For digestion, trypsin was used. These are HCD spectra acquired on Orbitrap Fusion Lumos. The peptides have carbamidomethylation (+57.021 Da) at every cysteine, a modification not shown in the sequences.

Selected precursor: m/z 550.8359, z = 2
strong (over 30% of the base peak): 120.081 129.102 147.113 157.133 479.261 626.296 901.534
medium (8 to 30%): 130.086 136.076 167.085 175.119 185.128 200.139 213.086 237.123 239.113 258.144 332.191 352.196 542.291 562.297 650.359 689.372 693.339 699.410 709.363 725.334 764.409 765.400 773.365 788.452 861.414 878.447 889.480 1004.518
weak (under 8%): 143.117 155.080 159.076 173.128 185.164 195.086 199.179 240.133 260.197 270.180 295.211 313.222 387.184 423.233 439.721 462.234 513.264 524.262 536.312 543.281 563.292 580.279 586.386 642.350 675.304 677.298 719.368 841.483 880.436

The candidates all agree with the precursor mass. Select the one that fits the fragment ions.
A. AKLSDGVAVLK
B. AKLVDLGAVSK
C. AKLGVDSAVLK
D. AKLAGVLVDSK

A; AKLSDGVAVLK.

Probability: 0.99
Annotated peaks: 129.102 = y1-H2O, 130.086 = y1-NH3, 147.113 = y1, 200.139 = b2, 258.144 = b5++, 260.197 = y2, 295.211 = b3-H2O, 313.222 = b3, 586.386 = y6, 788.452 = y8, 841.483 = b9, 901.534 = y9